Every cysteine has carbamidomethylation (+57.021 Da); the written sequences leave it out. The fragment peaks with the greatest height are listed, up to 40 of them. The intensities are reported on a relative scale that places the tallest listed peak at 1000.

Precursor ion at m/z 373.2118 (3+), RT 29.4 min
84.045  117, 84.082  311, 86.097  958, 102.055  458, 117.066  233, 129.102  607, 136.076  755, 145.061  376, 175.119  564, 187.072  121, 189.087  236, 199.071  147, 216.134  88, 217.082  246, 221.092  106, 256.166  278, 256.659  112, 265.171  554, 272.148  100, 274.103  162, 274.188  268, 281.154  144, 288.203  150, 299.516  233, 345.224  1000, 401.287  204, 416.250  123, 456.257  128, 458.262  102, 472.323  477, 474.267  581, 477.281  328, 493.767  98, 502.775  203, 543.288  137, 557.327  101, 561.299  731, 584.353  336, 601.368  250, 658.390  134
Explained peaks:
mz,ion
84.045,E-H2O immonium
84.082,K-NH3 immonium
86.097,L/I immonium
102.055,E immonium
175.119,y1
189.087,internal-ES-CO
199.071,internal-ES-H2O
217.082,internal-ES
272.148,y5-H2O 2+
274.188,y2
281.154,y5 2+
345.224,y3
456.257,y4-H2O
458.262,b4
474.267,y4
493.767,y9-H2O 2+
502.775,y9 2+
543.288,y5-H2O
557.327,b5
561.299,y5
Candidate: IKESVSEAVR
Estimated probability: 0.99
Competing matches: none close
Modified residues: none
Mass error: -0.3 ppm
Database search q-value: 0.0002
Source protein: Uncharacterized protein (WBGene00098367, A0A2A6C6W1)
Protein positions: 1723-1732
Protein's organism: Pristionchus pacificus
Neutral mass: 1116.614 Da
Stretches of unproven order: K2-S4

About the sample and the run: The study's record names Caenorhabditis briggsae and Pristionchus pacificus. Experimental condition: material: whole animals (gravid adults); genotype: wild type; treatment: IgG control (rabbit IgG); time: adult; extract: immunoprecipitation. The peptides come from proteins digested with trypsin. Acquired on Q Exactive Plus with HCD.